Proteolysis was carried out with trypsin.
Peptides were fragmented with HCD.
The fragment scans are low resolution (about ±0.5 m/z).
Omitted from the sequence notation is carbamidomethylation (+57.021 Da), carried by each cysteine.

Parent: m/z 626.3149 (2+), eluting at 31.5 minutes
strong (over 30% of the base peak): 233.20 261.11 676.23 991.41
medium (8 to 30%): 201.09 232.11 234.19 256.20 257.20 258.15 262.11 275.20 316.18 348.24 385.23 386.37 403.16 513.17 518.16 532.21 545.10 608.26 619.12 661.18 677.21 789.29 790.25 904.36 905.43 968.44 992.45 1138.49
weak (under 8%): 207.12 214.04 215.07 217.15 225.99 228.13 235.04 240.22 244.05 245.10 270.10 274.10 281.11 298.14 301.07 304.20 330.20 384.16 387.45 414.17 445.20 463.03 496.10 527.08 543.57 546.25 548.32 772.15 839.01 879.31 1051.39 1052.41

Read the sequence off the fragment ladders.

The neutral mass calculated from the precursor m/z 626.3149 and charge 2+ is 1250.615 Da.

y ladder, starting at 19.018 for water plus a proton, read from the C-terminus:
y2 275.20: +256.18 = perhaps K/Q + K/Q
y3 403.16: +127.96 = K/Q
y4 518.16: +115.00 = D
y5 619.12: +100.96 = T
y6 676.23: +57.11 = G
y7 789.29: +113.06 = L/I
y8 904.36: +115.07 = D
y9 991.41: +87.05 = S
Intact peptide (MH+) less the final y ion: 260.21 = possibly E + M, or F + L/I, or L/I + M(+15.99), or P + Y (order not shown)

b series, reading in from the N-terminus, initial value a proton (1.007):
b2 261.11: +260.10 = possibly E + M, or F + L/I, or L/I + M(+15.99), or P + Y (order not shown)
b3 348.24: +87.13 = S
b4 463.03: +114.79 = D

So far the sequence reads <260.10>SDLGTD(K/Q)<256.18>, with masses in place of the unread parts. Leu and Ile weigh the same, so both are written L.

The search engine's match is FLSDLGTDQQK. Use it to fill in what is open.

FL accounts for the 260.10 gap (calc. 260.152).
QK accounts for the 256.18 gap (calc. 256.154).
The whole peptide comes to 1250.614 Da, against 1250.615 measured.

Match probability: 99%
Fragment annotation:
- 233.20: a2
- 244.05: b2-NH3
- 261.11: b2
- 275.20: y2
- 330.20: b3-H2O
- 348.24: b3
- 385.23: y3-H2O
- 403.16: y3
- 445.20: b4-H2O
- 463.03: b4
- 496.10: y9^2+
- 518.16: y4
- 548.32: a5
- 619.12: y5
- 676.23: y6
- 677.21: y6 13C
- 789.29: y7
- 904.36: y8
- 905.43: y8 13C
- 991.41: y9
- 992.45: y9 13C